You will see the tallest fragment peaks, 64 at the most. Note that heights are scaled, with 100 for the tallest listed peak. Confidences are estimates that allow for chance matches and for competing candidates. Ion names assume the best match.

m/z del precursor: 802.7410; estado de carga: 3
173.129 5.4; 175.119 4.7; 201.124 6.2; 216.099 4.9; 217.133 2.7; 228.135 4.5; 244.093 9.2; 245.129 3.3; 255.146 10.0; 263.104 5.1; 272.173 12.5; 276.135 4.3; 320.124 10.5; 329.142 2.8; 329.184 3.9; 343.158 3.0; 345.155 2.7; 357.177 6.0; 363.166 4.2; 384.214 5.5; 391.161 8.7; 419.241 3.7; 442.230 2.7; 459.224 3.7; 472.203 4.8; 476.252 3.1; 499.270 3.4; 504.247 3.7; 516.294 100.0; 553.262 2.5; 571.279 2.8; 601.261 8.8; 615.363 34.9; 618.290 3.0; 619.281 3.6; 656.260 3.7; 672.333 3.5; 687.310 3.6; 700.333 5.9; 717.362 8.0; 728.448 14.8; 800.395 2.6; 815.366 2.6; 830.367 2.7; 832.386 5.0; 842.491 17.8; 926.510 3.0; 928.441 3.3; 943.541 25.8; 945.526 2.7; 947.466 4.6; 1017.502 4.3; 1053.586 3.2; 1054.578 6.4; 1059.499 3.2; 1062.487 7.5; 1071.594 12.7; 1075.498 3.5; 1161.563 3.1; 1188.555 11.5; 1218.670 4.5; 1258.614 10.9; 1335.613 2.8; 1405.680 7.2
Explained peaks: [(175.119, "y1 +R"), (272.173, "y2 +P"), (419.241, "y3 +F"), (516.294, "y4 +P"), (615.363, "y5 +V"), (728.448, "y6 +L"), (842.491, "y7 +N"), (943.541, "y8 +T"), (1071.594, "y9 +Q"), (1218.670, "y10 +F"), (263.104, "b2 +FD"), (320.124, "b3 +G"), (391.161, "b4 +A"), (504.247, "b5 +L"), (618.290, "b6 +N"), (717.362, "b7 +V"), (832.386, "b8 +D"), (1188.555, "b11 +LNE"), (255.146, "y2-NH3"), (499.270, "y4-NH3"), (926.510, "y8-NH3"), (1053.586, "y9-H2O"), (1054.578, "y9-NH3"), (601.261, "b6-NH3"), (700.333, "b7-NH3"), (815.366, "b8-NH3"), (928.441, "b9-NH3"), (363.166, "a4"), (476.252, "a5"), (216.099, "internal-TN"), (217.133, "internal-PF-CO"), (228.135, "internal-LN"), (244.093, "internal-NE"), (245.129, "internal-PF"), (276.135, "internal-FQ"), (329.184, "internal-TNL"), (357.177, "internal-LNE"), (442.230, "internal-LNVD"), (472.203, "internal-DLNE")]
Proposed peptides:
1. FDGALNVDLNEFQTNLVPFPR (prob. 99%)
Mass error: -0.2 ppm | Share of listed intensity explained: 79% | Bonds covered: 17 of 20 | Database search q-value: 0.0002 | From protein: Tubulin alpha chain (SMACR_04628, A0A8S9A4Y9) | Residues: 245-265 | Measured neutral mass: 2405.201 Da | Order not fixed by the main ion series: F1-D2, L9-E11

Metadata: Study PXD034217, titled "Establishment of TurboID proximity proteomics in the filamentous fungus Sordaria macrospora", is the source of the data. The biological source of the sample is Sordaria macrospora. Recorded for this sample: material: mycelium; medium: Sordaria Westergaard's medium with 50 nM biotin and 40 mg/L arginine; time: 4 days growth; treatment: biotin boost 10 µM, 30 min; extract: biotin affinity purification (Strep-Tactin). Proteolysis was carried out with trypsin. MS used: Q Exactive HF. Charge deconvolution was applied to those fragments whose charge was readable.